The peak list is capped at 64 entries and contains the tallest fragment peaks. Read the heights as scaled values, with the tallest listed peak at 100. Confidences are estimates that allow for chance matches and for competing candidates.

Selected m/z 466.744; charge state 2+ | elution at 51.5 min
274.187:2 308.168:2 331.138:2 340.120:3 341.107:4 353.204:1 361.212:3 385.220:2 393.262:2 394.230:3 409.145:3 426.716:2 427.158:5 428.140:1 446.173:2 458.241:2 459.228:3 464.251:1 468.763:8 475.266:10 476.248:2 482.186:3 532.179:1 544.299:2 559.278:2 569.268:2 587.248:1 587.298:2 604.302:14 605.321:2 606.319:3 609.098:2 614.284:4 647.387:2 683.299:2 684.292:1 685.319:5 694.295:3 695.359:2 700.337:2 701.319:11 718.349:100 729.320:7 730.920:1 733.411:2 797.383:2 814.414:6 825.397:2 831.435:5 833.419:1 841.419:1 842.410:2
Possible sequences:
* TLNENSVR (prob. 0.99)
Modified residues: none
Monoisotopic mass: 931.4723 Da
Share of listed intensity explained: 61%
Bond coverage: 6 of 7
Species: Flavobacterium johnsoniae
Precursor neutral mass: 931.473 Da
Peptide ends: one end was not made by the enzyme
Order not fixed by the main ion series: V7-R8
Annotation:
274.187: y2
361.212: y3
475.266: y4
604.302: y5
718.349: y6
831.435: y7
458.241: y4-NH3
700.337: y6-H2O
701.319: y6-NH3
814.414: y7-NH3

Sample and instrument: The sample was sourced from Flavobacterium johnsoniae. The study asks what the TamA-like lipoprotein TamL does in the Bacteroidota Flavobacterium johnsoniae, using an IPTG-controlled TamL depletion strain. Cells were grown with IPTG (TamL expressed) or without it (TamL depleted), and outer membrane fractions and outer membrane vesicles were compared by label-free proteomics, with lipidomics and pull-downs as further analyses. Enzymatic digestion was performed using trypsin. Instrument of acquisition: timsTOF Pro.